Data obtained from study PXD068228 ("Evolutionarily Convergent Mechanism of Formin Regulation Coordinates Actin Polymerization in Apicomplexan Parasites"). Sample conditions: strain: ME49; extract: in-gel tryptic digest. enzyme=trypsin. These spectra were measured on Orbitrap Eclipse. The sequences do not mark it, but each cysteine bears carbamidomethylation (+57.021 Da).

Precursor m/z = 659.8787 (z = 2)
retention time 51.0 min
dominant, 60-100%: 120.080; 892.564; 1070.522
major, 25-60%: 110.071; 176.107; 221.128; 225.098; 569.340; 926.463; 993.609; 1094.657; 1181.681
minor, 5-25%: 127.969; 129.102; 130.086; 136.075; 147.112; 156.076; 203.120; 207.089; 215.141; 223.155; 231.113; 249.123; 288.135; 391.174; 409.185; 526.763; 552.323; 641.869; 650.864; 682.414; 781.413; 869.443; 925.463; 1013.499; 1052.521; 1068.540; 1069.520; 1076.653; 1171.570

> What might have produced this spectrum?
HSTTPLLPPLSR
Confidence in the match: very high

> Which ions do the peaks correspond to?
110.071 is Imm-H | 207.089 is b2-H2O | 225.098 is b2 | 409.185 is b4-H2O | 569.340 is y5 | 892.564 is y8 | 993.609 is y9 | 1076.653 is y10-H2O | 1094.657 is y10 | 1181.681 is y11
Further peaks fit a co-eluting peptide: FTGSVMPSTYTK, charge 2, m/z 659.82; its peaks: 147.112 is y1 | 249.123 is b2 | 926.463 is y8 | 1013.499 is y9 | 1070.522 is y10 | 1171.570 is y11